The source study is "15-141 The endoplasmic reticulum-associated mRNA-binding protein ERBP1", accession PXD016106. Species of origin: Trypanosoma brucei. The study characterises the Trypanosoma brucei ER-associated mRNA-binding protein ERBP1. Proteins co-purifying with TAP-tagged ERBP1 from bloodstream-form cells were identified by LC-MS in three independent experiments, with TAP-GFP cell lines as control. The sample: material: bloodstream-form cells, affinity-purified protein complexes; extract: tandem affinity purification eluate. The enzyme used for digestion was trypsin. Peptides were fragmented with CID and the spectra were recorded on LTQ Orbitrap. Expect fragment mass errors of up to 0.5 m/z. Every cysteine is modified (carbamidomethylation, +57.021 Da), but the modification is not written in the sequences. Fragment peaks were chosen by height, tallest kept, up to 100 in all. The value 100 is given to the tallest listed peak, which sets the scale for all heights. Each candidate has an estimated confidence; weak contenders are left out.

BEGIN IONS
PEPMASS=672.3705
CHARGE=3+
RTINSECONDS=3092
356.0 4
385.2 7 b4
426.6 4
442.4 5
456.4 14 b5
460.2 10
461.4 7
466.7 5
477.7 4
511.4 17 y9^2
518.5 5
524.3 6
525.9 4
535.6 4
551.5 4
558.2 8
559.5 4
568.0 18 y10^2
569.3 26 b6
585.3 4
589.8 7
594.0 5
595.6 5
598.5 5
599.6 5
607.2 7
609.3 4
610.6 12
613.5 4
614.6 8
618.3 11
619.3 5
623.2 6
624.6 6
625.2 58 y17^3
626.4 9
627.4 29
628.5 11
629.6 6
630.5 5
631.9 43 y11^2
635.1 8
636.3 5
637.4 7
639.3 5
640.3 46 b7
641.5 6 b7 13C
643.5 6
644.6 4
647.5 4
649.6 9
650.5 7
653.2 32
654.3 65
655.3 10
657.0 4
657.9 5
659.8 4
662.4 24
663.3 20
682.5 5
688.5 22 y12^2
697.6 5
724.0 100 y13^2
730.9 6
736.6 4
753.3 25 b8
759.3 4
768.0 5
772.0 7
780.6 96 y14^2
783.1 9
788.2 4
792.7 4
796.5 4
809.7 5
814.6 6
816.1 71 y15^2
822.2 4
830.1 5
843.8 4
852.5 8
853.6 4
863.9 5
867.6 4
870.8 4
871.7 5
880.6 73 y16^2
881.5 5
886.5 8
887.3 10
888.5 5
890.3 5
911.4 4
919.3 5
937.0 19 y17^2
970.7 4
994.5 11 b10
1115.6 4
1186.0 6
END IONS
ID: AALQ[Deamidated]AIALQLNDVVGSM[Oxidation]KR
Confidence in the match: 0.98
Also possible: none
Theoretical neutral mass: 2014.0881 Da | Precursor mass error: +0.8 ppm | Share of listed intensity explained: 51% | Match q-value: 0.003 | Protein match: Glycerol kinase, glycosomal (GK, Q9NJP9) | Measured neutral mass: 2014.090 Da